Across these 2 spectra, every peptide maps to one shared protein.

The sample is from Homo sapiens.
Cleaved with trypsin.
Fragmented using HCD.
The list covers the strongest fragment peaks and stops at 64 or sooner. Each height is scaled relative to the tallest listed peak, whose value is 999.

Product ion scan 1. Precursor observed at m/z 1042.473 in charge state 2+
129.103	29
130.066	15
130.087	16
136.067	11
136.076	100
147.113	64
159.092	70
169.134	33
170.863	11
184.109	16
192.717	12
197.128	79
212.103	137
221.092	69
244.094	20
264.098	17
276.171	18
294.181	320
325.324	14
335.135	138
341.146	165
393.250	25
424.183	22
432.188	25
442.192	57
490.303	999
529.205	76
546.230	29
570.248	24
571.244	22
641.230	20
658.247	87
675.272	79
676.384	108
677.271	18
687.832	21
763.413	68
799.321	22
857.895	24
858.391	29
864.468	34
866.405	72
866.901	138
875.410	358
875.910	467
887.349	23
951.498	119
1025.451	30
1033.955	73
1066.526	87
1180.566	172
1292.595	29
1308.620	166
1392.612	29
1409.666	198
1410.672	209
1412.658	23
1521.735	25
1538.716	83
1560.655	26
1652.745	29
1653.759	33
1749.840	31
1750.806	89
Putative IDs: {"YGNPNETQNN(deam)STSWPVFK": "probable, 95%"}
Assignments: 129.10 y1-H2O+; 130.09 y1-NH3+; 136.08 immonium Y; 147.11 y1+; 159.09 immonium W; 169.13 PV-CO internal; 184.11 NP-CO internal; 197.13 PV internal; 212.10 NP internal; 221.09 b2+; 244.09 NE internal; 276.17 y2-H2O+; 294.18 y2+; 335.14 b3+; 341.15 PNE internal; 393.25 y3+; 432.19 b4+; 442.19 PNET internal; 490.30 y4+; 529.21 b5-NH3+; 546.23 b5+; 570.25 PNETQ internal; 658.25 b6-NH3+; 675.27 b6+; 676.38 y5+; 763.41 y6+; 864.47 y7+; 866.41 y15-H2O++; 866.90 y15-NH3++; 875.41 y15++; 875.91 y15++ 13C; 887.35 b8-NH3+; 951.50 y8+; 1033.96 p-NH3++; 1066.53 y9+; 1180.57 y10+; 1308.62 y11+; 1409.67 y12+; 1410.67 y12+ 13C; 1538.72 y13+; 1652.75 y14+; 1653.76 y14+ 13C

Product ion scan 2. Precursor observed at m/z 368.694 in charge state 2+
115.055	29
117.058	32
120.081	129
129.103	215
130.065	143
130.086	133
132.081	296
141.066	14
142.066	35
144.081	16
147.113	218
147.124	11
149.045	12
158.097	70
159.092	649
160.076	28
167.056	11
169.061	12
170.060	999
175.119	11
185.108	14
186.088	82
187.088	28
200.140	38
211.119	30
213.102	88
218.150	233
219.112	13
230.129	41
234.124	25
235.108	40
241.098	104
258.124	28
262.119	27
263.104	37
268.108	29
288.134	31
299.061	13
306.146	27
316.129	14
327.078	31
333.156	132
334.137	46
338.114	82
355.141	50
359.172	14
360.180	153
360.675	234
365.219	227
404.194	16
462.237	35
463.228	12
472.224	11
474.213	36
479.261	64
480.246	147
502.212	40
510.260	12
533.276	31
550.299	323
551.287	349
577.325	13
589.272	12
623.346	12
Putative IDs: {"WANFAK": "secure, 99%"}
Assignments: 120.08 immonium F; 129.10 y1-H2O+; 130.09 y1-NH3+; 147.11 y1+; 159.09 immonium W; 200.14 y2-H2O+; 218.15 y2+; 230.13 a2+; 258.12 b2+; 333.16 ANF internal; 355.14 b3-NH3+; 360.18 p-NH3++; 365.22 y3+; 404.19 ANFA internal; 462.24 y4-NH3+; 479.26 y4+; 502.21 b4-NH3+; 533.28 y5-NH3+; 550.30 y5+

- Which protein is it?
  Cholinesterase (BCHE, P06276).

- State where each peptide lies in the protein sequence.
  WANFAK (499-504), YGNPNETQNNSTSWPVFK (505-522).

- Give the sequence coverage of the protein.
  That is 24 of 602 residues, so 4%.